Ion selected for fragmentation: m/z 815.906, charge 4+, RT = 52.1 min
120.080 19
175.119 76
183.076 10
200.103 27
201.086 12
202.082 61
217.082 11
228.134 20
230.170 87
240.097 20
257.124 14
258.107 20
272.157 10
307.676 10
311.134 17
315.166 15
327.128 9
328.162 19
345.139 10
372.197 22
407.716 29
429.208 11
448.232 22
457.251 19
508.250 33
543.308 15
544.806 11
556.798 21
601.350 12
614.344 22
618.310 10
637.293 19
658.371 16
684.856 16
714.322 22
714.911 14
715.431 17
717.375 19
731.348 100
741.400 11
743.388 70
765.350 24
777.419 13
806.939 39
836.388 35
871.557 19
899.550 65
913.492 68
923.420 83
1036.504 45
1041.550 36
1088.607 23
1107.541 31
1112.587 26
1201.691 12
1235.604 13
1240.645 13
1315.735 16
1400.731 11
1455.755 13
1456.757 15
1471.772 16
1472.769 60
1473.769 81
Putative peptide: [TMT6plex]-QQGAEAVQAQQLAEGASEQALSAQEGFER [0.99]
Modifications: a TMT 6/10/11-plex tag on the N-terminus
Elemental formula: C133[13C]4H219N40[15N]O51
Calculated monoisotopic mass: 3259.5908 Da
Cleavages seen: 16 of 28
Source protein: Laminin subunit beta-3 (LAMB3, Q13751)
Location: 1052-1080
Species: Homo sapiens
Order not shown by the fragments: Q1-G3, A6-V7, Q11-E18, G26-E28
Marked peaks: 175.12 = y1, 508.25 = y4, 637.29 = y5, 765.35 = y6, 836.39 = y7, 923.42 = y8, 1036.50 = y9, 1107.54 = y10, 1235.60 = y11, 543.31 = b3, 614.34 = b4, 743.39 = b5, 913.49 = b7, 1041.55 = b8, 1112.59 = b9, 1240.65 = b10, 240.10 = internal-GAE-H2O, 257.12 = internal-QGA, 258.11 = internal-GAE, 327.13 = internal-SEQ-H2O, 328.16 = internal-QAQ, 345.14 = internal-SEQ, 120.08 = imm. F, 230.17 = cleaved tag

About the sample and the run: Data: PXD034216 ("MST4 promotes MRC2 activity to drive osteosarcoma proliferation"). Sample: Homo sapiens. Sample details: strain: SaOS-2; material: osteosarcoma cells; tmt mix: MST4 overexpression and empty vector control, three replicates each. Peptides were generated by digestion with trypsin. MS instrument: Orbitrap Fusion | fragmentation: HCD.